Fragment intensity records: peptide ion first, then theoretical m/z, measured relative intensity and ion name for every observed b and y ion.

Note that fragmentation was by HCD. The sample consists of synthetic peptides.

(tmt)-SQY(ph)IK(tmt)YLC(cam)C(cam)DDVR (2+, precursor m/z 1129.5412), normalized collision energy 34
175.12 (rel. 140) "y(1)+", 274.19 (rel. 999) "y(2)+", 317.20 (rel. 60) "b(1)+", 389.21 (rel. 210) "y(3)+", 445.26 (rel. 50) "b(2)+", 469.20 (rel. 30) "y(7)++",
504.24 (rel. 20) "y(4)+", 664.27 (rel. 30) "y(5)+", 688.29 (rel. 40) "b(3)+", 801.37 (rel. 30) "b(4)+", 824.30 (rel. 60) "y(6)+", 907.41 (rel. 10) "y(11)++",
935.44 (rel. 20) "b(10)++", 937.39 (rel. 50) "y(7)+", 992.95 (rel. 60) "b(11)++", 1042.49 (rel. 40) "b(12)++", 1100.45 (rel. 50) "y(8)+", 1158.63 (rel. 40) "b(5)+",
1321.70 (rel. 20) "b(6)+", 1434.78 (rel. 20) "b(7)+", 1457.71 (rel. 20) "y(9)+", 1984.90 (rel. 10) "b(11)+"

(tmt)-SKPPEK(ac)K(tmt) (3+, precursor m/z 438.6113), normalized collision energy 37
271.68 (rel. 10) "b(3)++", 273.69 (rel. 20) "y(2)++", 320.21 (rel. 10) "b(4)++", 338.22 (rel. 20) "y(3)++", 376.28 (rel. 320) "y(1)+", 386.74 (rel. 539) "y(4)++",
435.27 (rel. 639) "y(5)++", 445.30 (rel. 999) "b(2)+", 546.38 (rel. 260) "y(2)+", 675.42 (rel. 150) "y(3)+", 772.48 (rel. 320) "y(4)+", 869.53 (rel. 10) "y(5)+"

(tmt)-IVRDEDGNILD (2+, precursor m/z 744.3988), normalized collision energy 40
134.04 (rel. 10) "y(1)+", 247.13 (rel. 110) "y(2)+", 343.25 (rel. 120) "b(1)+", 421.75 (rel. 80) "b(5)++", 442.32 (rel. 90) "b(2)+", 479.26 (rel. 509) "b(6)++",
507.77 (rel. 80) "b(7)++", 564.80 (rel. 999) "b(8)++", 598.42 (rel. 20) "b(3)+", 621.34 (rel. 180) "b(9)++", 677.88 (rel. 50) "b(10)++", 713.45 (rel. 40) "b(4)+",
842.49 (rel. 20) "b(5)+", 957.52 (rel. 130) "b(6)+", 1014.54 (rel. 40) "b(7)+", 1128.58 (rel. 390) "b(8)+", 1145.54 (rel. 20) "y(10)+", 1241.67 (rel. 30) "b(9)+"

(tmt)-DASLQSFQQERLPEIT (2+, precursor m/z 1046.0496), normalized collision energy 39
120.07 (rel. 20) "y(1)+", 233.15 (rel. 60) "y(2)+", 345.20 (rel. 999) "b(1)+", 416.23 (rel. 460) "b(2)+", 459.24 (rel. 100) "y(4)+", 503.27 (rel. 789) "b(3)+",
572.33 (rel. 30) "y(5)+", 616.35 (rel. 380) "b(4)+", 728.43 (rel. 180) "y(6)+", 738.38 (rel. 20) "y(12)++", 744.41 (rel. 460) "b(5)+", 760.39 (rel. 320) "b(11)++",
816.93 (rel. 50) "b(12)++", 831.44 (rel. 260) "b(6)+", 857.47 (rel. 60) "y(7)+", 865.46 (rel. 30) "b(13)++", 929.98 (rel. 250) "b(14)++", 978.51 (rel. 150) "b(7)+",
985.53 (rel. 40) "y(8)+", 986.52 (rel. 60) "b(15)++", 1106.57 (rel. 140) "b(8)+", 1113.59 (rel. 50) "y(9)+", 1234.63 (rel. 40) "b(9)+", 1260.66 (rel. 80) "y(10)+",
1347.69 (rel. 130) "y(11)+", 1363.67 (rel. 50) "b(10)+", 1475.75 (rel. 80) "y(12)+", 1588.83 (rel. 30) "y(13)+", 1675.86 (rel. 60) "y(14)+", 1746.90 (rel. 90) "y(15)+"

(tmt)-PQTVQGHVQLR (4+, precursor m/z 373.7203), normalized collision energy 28
175.12 (rel. 327) "y(1)+", 258.17 (rel. 173) "y(4)++", 288.20 (rel. 307) "y(2)+", 326.70 (rel. 288) "y(5)++", 355.21 (rel. 211) "y(6)++", 416.26 (rel. 999) "y(3)+",
419.24 (rel. 115) "y(7)++", 468.77 (rel. 173) "y(8)++", 489.27 (rel. 538) "b(7)++", 515.33 (rel. 788) "y(4)+", 538.81 (rel. 38) "b(8)++", 602.84 (rel. 19) "b(9)++",
652.39 (rel. 115) "y(5)+", 655.40 (rel. 19) "b(4)+", 709.41 (rel. 269) "y(6)+", 783.46 (rel. 19) "b(5)+", 837.47 (rel. 38) "y(7)+", 840.48 (rel. 58) "b(6)+"

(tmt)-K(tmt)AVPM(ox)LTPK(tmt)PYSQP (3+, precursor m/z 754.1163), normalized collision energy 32
116.07 (rel. 120) "y(1)+", 244.13 (rel. 20) "y(2)+", 294.22 (rel. 20) "b(1)++", 329.74 (rel. 220) "b(2)++", 379.27 (rel. 999) "b(3)++", 427.80 (rel. 30) "b(4)++",
494.22 (rel. 20) "y(4)+", 501.31 (rel. 300) "b(5)++", 523.30 (rel. 50) "y(7)++", 557.86 (rel. 290) "b(6)++", 573.82 (rel. 40) "y(8)++", 587.43 (rel. 60) "b(1)+",
591.28 (rel. 130) "y(5)+", 608.38 (rel. 480) "b(7)++", 658.47 (rel. 120) "b(2)+", 752.41 (rel. 60) "y(11)++", 757.53 (rel. 350) "b(3)+", 835.54 (rel. 140) "b(9)++",
948.54 (rel. 30) "y(6)+", 965.59 (rel. 30) "b(11)++", 1009.11 (rel. 40) "b(12)++", 1045.59 (rel. 380) "y(7)+", 1073.14 (rel. 30) "b(13)++", 1114.71 (rel. 20) "b(6)+",
1146.64 (rel. 70) "y(8)+", 1215.75 (rel. 40) "b(7)+", 1259.72 (rel. 40) "y(9)+", 1503.81 (rel. 40) "y(11)+"

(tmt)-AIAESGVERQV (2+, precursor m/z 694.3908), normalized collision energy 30
246.14 (rel. 50) "y(2)+", 301.21 (rel. 430) "b(1)+", 402.25 (rel. 280) "y(3)+", 414.29 (rel. 320) "b(2)+", 485.33 (rel. 170) "b(3)+", 571.82 (rel. 999) "b(9)++",
614.37 (rel. 440) "b(4)+", 635.85 (rel. 410) "b(10)++", 687.38 (rel. 100) "y(6)+", 701.40 (rel. 110) "b(5)+", 758.42 (rel. 190) "b(6)+", 774.41 (rel. 430) "y(7)+",
857.49 (rel. 230) "b(7)+", 903.45 (rel. 170) "y(8)+", 974.49 (rel. 410) "y(9)+", 986.54 (rel. 380) "b(8)+", 1087.57 (rel. 360) "y(10)+"

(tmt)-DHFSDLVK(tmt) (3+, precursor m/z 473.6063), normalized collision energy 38
241.63 (rel. 200) "b(2)++", 315.17 (rel. 150) "b(3)++", 345.20 (rel. 290) "b(1)+", 358.68 (rel. 200) "b(4)++", 376.28 (rel. 999) "y(1)+", 416.20 (rel. 769) "b(5)++",
472.74 (rel. 30) "b(6)++", 475.34 (rel. 669) "y(2)+", 482.26 (rel. 949) "b(2)+", 588.43 (rel. 180) "y(3)+", 629.32 (rel. 50) "b(3)+", 703.46 (rel. 150) "y(4)+",
790.49 (rel. 180) "y(5)+", 831.38 (rel. 180) "b(5)+", 944.47 (rel. 20) "b(6)+"

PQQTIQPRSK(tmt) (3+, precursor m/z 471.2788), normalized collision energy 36
226.12 (rel. 270) "b(2)+", 354.18 (rel. 40) "b(3)+", 358.73 (rel. 200) "y(4)++", 376.28 (rel. 50) "y(1)+", 422.76 (rel. 120) "y(5)++", 455.22 (rel. 30) "b(4)+",
463.31 (rel. 60) "y(2)+", 479.31 (rel. 130) "y(6)++", 529.83 (rel. 470) "y(7)++", 593.86 (rel. 999) "y(8)++", 657.89 (rel. 589) "y(9)++", 716.46 (rel. 50) "y(4)+",
844.52 (rel. 30) "y(5)+"

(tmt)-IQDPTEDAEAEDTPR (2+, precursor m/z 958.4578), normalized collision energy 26
175.12 (rel. 20) "y(1)+", 272.17 (rel. 60) "y(2)+", 343.25 (rel. 160) "b(1)+", 373.22 (rel. 380) "y(3)+", 471.31 (rel. 100) "b(2)+", 488.25 (rel. 70) "y(4)+",
586.34 (rel. 999) "b(3)+", 617.29 (rel. 10) "y(5)+", 688.33 (rel. 110) "y(6)+", 784.44 (rel. 10) "b(5)+", 888.41 (rel. 260) "y(8)+", 913.48 (rel. 50) "b(6)+",
1003.43 (rel. 50) "y(9)+", 1028.51 (rel. 230) "b(7)+", 1099.55 (rel. 20) "b(8)+", 1132.48 (rel. 10) "y(10)+", 1228.59 (rel. 90) "b(9)+", 1299.63 (rel. 20) "b(10)+",
1330.58 (rel. 679) "y(12)+", 1428.67 (rel. 50) "b(11)+", 1445.60 (rel. 50) "y(13)+", 1543.70 (rel. 200) "b(12)+", 1573.66 (rel. 60) "y(14)+", 1644.74 (rel. 30) "b(13)+"

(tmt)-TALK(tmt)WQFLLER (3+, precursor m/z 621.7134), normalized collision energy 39
175.12 (rel. 999) "y(1)+", 304.16 (rel. 77) "y(2)+", 331.22 (rel. 230) "b(1)+", 402.26 (rel. 154) "b(2)+", 417.25 (rel. 77) "y(3)+", 436.80 (rel. 423) "b(4)++",
515.34 (rel. 115) "b(3)+", 529.84 (rel. 230) "b(5)++", 530.33 (rel. 154) "y(4)+", 593.87 (rel. 692) "b(6)++", 667.41 (rel. 692) "b(7)++", 674.90 (rel. 77) "y(8)++",
677.40 (rel. 115) "y(5)+", 723.95 (rel. 500) "b(8)++", 731.44 (rel. 77) "y(9)++", 766.96 (rel. 192) "y(10)++", 780.49 (rel. 192) "b(9)++", 805.46 (rel. 77) "y(6)+",
845.01 (rel. 269) "b(10)++", 991.54 (rel. 115) "y(7)+"

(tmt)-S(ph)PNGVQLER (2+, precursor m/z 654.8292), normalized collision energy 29
175.12 (rel. 340) "y(1)+", 304.16 (rel. 40) "y(2)+", 397.17 (rel. 999) "b(1)+", 417.25 (rel. 50) "y(3)+", 456.75 (rel. 20) "y(8)++", 545.30 (rel. 70) "y(4)+",
608.26 (rel. 70) "b(3)+", 644.37 (rel. 30) "y(5)+", 665.29 (rel. 40) "b(4)+", 701.39 (rel. 90) "y(6)+", 764.35 (rel. 80) "b(5)+", 815.44 (rel. 30) "y(7)+",
892.41 (rel. 80) "b(6)+", 912.49 (rel. 819) "y(8)+", 1005.50 (rel. 30) "b(7)+", 1134.54 (rel. 70) "b(8)+"

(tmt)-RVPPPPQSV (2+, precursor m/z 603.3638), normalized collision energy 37
118.09 (rel. 20) "y(1)+", 205.12 (rel. 90) "y(2)+", 340.23 (rel. 559) "b(4)++", 386.27 (rel. 190) "b(1)+", 388.75 (rel. 999) "b(5)++", 430.23 (rel. 60) "y(4)+",
437.28 (rel. 270) "b(6)++", 485.34 (rel. 90) "b(2)+", 501.31 (rel. 410) "b(7)++", 527.28 (rel. 190) "y(5)+", 544.82 (rel. 140) "b(8)++", 582.39 (rel. 30) "b(3)+",
624.34 (rel. 70) "y(6)+", 679.45 (rel. 40) "b(4)+", 721.39 (rel. 80) "y(7)+", 776.50 (rel. 20) "b(5)+", 1001.61 (rel. 30) "b(7)+"